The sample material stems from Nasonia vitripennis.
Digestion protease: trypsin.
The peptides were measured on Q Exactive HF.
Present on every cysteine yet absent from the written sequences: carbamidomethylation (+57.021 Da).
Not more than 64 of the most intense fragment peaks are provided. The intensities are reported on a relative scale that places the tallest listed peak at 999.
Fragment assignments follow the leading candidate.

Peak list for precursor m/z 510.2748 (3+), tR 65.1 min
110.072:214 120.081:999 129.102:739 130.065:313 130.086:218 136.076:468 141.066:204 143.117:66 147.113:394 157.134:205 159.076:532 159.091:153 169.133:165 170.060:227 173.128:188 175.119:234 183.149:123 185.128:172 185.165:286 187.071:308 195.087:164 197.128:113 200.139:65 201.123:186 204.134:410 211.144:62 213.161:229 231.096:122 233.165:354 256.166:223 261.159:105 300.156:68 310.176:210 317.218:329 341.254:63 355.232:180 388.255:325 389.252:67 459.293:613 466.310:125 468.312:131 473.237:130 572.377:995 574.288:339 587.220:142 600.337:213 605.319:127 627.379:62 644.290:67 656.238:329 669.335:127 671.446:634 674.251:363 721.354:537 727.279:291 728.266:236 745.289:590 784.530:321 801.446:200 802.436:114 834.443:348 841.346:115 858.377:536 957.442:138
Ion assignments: y1 +K = 147.113 | y2 +G = 204.134 | y3 +L = 317.218 | y4 +A = 388.255 | y5 +A = 459.293 | y6 +L = 572.377 | y7 +V = 671.446 | y8 +L = 784.530 | b2 +GH = 195.087 | b5 +YDN = 587.220 | b6 +S = 674.251 | b7 +A = 745.289 | b8 +L = 858.377 | b9 +V = 957.442 | y1-H2O = 129.102 | y1-NH3 = 130.086 | b6-H2O = 656.238 | b7-H2O = 727.279 | b7-NH3 = 728.266 | b8-NH3 = 841.346 | int SA-H2O = 141.066 | int AL-CO = 157.134 | int SA = 159.076 | int AL = 185.128 | int LV-CO = 185.165 | int LV = 213.161 | int LAA = 256.166 | int VLAA = 355.232 | immonium H = 110.072 | immonium Y = 136.076
Suggested sequence: GHYDNSALVLAALGK, probability 99%
Calculated mass: 1527.8045 Da
Precursor mass error: -1.3 ppm
Matched intensity: 61%
Bond coverage: 11 of 14
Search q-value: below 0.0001
Precursor neutral mass: 1527.803 Da
Another precursor seems to contribute: DALFTYYK, 2+, precursor 510.75. Ions: b2 = 187.071 | b3 = 300.156 | y2 = 310.176 | y3 = 473.237 | y4 = 574.288 | y5 = 721.354 | y6 = 834.443